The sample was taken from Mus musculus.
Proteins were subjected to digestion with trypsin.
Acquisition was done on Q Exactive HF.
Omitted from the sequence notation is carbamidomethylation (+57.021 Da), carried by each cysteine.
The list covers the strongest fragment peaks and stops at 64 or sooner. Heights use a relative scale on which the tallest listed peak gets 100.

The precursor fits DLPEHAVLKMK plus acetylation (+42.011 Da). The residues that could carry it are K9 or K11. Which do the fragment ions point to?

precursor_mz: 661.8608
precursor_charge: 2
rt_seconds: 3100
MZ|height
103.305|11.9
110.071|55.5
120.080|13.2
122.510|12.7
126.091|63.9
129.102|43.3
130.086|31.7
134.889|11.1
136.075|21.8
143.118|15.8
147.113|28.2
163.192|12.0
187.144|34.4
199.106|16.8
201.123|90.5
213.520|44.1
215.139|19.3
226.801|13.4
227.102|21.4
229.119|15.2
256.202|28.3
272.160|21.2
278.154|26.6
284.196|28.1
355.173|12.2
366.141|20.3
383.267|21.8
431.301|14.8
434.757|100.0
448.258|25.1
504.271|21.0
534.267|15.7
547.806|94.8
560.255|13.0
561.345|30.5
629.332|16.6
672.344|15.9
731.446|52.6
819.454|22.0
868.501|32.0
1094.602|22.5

y(1) at 147.113 and y(2) at 278.154 can be matched with the modification on K9, but not with it on K11. DLPEHAVLK[Acetyl]MK, modified at K9.

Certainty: confident, 99%
Identified fragments: 110.071 imm. H; 126.091 imm. K(ac)-NH3; 129.102 y(1)-H2O; 130.086 y(1)-NH3; 143.118 imm. K(ac); 147.113 y(1); 199.106 internal PE-CO; 201.123 a(2); 227.102 internal PE; 229.119 b(2); 256.202 internal LK[Acetyl]-CO; 278.154 y(2); 284.196 internal LK[Acetyl]; 383.267 internal VLK[Acetyl]; 434.757 y(7) 2+; 448.258 y(3); 534.267 internal PEHAV; 547.806 y(9) 2+; 561.345 y(4); 731.446 y(6); 868.501 y(7); 1094.602 y(9)